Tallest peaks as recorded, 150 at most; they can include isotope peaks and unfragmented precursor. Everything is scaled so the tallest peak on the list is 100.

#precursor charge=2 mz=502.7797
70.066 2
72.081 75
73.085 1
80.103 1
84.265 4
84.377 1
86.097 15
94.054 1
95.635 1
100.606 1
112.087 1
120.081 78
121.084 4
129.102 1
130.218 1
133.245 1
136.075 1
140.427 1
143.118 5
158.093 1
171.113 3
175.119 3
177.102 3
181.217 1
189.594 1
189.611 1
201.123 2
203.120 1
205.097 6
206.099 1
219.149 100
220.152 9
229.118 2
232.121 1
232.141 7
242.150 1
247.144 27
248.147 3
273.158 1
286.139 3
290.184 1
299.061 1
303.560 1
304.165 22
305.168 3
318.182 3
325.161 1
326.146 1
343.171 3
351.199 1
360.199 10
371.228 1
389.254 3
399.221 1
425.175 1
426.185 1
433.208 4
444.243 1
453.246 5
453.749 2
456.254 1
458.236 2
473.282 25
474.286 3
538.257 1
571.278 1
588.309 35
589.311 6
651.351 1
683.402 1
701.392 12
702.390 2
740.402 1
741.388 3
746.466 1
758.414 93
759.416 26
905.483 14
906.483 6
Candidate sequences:
1. VFGLDIQGR 99%
Modified residues: none | Elemental formula: C45H73N13O13 | Mass error: -0.2 ppm | Cleavages seen: 8 of 8 | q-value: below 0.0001 | Source protein: Mitochondrial amidoxime reducing component 2 (MTARC2, Q1LZH1) | Position in protein: 150-158 | Species: Bos taurus | Observed mass: 1003.545 Da
Annotated peaks:
| m/z | ion |
|---|---|
| 72.081 | Imm-V |
| 73.085 | Imm-V isotope |
| 86.097 | Imm-L/I |
| 112.087 | Imm-R-NH3 |
| 120.081 | Imm-F |
| 121.084 | Imm-F isotope |
| 143.118 | int GL-CO |
| 158.093 | y1-NH3+ |
| 171.113 | int GL |
| 175.119 | y1+ |
| 177.102 | int FG-CO |
| 201.123 | int LD-CO |
| 205.097 | int FG |
| 206.099 | int FG isotope |
| 219.149 | a2+ |
| 220.152 | a2+ isotope |
| 229.118 | int LD |
| 232.141 | y2+ |
| 242.150 | int IQ |
| 247.144 | b2+ |
| 248.147 | b2+ isotope |
| 286.139 | int GLD |
| 304.165 | b3+ |
| 305.168 | b3+ isotope |
| 318.182 | int FGL |
| 343.171 | y3-NH3+ |
| 351.199 | y6++ |
| 360.199 | y3+ |
| 399.221 | int GLDI |
| 433.208 | int FGLD |
| 444.243 | y8-H2O++ |
| 453.246 | y8++ |
| 453.749 | y8++ isotope |
| 456.254 | y4-NH3+ |
| 473.282 | y4+ |
| 474.286 | y4+ isotope |
| 571.278 | y5-NH3+ |
| 588.309 | y5+ |
| 589.311 | y5+ isotope |
| 701.392 | y6+ |
| 702.390 | y6+ isotope |
| 740.402 | y7-H2O+ |
| 741.388 | y7-NH3+ |
| 758.414 | y7+ |
| 759.416 | y7+ isotope |
| 905.483 | y8+ |
| 906.483 | y8+ isotope |

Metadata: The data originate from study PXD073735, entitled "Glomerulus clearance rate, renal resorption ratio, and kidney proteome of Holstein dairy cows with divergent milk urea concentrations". Biological source: Bos taurus. The digest was prepared with trypsin. MS used: Q Exactive HF.